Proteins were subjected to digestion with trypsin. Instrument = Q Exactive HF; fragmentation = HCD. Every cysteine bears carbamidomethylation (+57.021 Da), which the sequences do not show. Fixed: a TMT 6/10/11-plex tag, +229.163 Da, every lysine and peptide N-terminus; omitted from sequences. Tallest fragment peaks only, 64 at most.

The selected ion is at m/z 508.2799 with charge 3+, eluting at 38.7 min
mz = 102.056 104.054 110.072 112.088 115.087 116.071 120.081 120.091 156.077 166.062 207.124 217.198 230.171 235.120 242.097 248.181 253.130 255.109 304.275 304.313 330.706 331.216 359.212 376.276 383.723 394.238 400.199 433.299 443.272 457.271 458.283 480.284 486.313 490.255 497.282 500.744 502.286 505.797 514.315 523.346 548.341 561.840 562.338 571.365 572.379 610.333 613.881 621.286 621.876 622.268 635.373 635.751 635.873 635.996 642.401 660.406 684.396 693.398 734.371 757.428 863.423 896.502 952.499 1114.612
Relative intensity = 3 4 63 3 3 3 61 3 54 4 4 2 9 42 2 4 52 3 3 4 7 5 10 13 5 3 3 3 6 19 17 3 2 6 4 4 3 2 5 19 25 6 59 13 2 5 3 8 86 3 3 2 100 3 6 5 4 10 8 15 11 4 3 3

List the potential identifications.
EMMLEHFK - very high

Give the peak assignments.
imm E (102.056), imm M (104.054), imm H (110.072), imm F (120.081), whole tag (230.171), y(3) 2+ (330.706), a(1) (331.216), b(1) (359.212), y(1) (376.276), b(2) (490.255), b(6) 2+ (500.744), y(2) (523.346), y(3) (660.406), b(4) (734.371), b(5) (863.423)